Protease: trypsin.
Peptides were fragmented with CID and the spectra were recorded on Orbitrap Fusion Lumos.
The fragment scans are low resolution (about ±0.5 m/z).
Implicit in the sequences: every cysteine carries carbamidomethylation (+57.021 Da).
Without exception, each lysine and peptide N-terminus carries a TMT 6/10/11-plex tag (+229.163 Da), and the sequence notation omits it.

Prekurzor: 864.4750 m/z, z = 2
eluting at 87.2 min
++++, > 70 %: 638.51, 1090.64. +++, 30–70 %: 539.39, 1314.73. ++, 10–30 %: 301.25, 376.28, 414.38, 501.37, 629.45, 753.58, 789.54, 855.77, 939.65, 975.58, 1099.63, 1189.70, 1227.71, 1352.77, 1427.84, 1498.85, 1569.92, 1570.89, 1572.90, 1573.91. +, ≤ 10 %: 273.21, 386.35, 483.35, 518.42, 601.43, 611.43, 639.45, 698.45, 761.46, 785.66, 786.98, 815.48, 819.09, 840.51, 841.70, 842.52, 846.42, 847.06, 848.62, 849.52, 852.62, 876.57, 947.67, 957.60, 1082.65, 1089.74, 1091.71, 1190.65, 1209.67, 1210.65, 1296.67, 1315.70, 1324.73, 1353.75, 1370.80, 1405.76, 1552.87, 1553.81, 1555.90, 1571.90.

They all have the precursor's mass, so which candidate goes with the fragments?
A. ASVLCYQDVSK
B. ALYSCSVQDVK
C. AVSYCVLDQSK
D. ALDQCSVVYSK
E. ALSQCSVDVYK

Candidate E. The number of matched b and y ions is 4 for A, 6 for B, 6 for C, 6 for D and 20 for E.

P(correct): 99%
Peaks accounted for:
b8	1090.64
y3	638.51
y9	1314.73
y2	539.39
b9	1189.70
y4	753.58
precursor-H2O^2+	855.77
y7	1099.63
b10	1352.77
y10	1427.84
y6	939.65
y1	376.28
b7	975.58
b2	414.38
b4	629.45
b5	789.54
b1	301.25
y8	1227.71
b3	501.37
b6	876.57
y5	852.62
a5	761.46
y8-NH3	1210.65
a2	386.35
b8 iso1	1091.71
b7-H2O	957.60
b4-H2O	611.43
y3 iso1	639.45
a1	273.21
a4	601.43
a7	947.67
y7-NH3	1082.65
y9 iso1	1315.70
y8-H2O	1209.67
y9-H2O	1296.67
b3-H2O	483.35
b9 iso1	1190.65
b10 iso1	1353.75
a10	1324.73
a6	848.62